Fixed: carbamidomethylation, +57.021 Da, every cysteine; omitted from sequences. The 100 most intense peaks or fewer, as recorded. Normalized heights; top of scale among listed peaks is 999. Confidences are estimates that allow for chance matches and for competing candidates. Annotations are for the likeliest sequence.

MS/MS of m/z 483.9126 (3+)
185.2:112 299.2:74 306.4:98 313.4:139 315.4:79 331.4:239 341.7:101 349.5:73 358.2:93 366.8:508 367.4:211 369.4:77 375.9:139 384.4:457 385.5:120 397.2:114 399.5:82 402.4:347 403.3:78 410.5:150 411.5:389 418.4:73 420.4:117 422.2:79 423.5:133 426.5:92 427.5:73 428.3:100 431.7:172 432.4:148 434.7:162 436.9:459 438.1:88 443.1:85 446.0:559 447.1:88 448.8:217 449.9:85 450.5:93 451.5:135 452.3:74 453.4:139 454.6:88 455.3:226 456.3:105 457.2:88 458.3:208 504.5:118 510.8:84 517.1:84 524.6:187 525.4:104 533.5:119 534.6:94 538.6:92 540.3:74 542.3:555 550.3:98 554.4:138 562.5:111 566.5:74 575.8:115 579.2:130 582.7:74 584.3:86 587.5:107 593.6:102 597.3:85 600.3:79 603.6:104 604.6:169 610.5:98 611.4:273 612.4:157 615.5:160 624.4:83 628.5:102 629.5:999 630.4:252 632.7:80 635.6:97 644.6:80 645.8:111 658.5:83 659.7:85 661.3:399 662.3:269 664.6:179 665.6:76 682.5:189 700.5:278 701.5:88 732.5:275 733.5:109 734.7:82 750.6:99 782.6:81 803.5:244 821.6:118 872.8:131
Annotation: [(185.2, "y_1"), (313.4, "y_2"), (315.4, "y_6^2"), (366.8, "b_7-H2O^2"), (375.9, "b_7^2"), (384.4, "y_3"), (385.5, "y_3 M+1"), (402.4, "b_8-H2O^2"), (411.5, "b_8^2"), (446.0, "b_9-H2O^2"), (450.5, "y_9^2"), (542.3, "y_5"), (604.6, "y_12^2"), (629.5, "y_6"), (630.4, "y_6 M+1"), (700.5, "y_7"), (701.5, "y_7 M+1"), (750.6, "b_7"), (821.6, "b_8")]
Best candidate: ELGHNQAASASAQR(+10.01)
Chance of being right: 98%
Backbone bonds with an ion: 8 of 13
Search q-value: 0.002
Source protein: Nuclear mitotic apparatus protein 1 (Numa1, E9Q7G0)
Position in protein: 1173-1186
Organism: Mus musculus
Precursor neutral mass: 1448.716 Da
Residues whose order the peaks leave open: E1-L2, G3-N5, Q6-A7, A10-S11

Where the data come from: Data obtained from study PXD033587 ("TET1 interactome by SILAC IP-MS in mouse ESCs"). Material from Mus musculus was analysed. Sample conditions: material: embryonic stem cells; silac mix: empty vector IP (light) vs Tet1 FLAG IP (heavy). The protein sample was treated with trypsin for digestion. Note that the data were acquired on LTQ Orbitrap Velos with CID fragmentation. The fragment scans are low resolution (about ±0.5 m/z).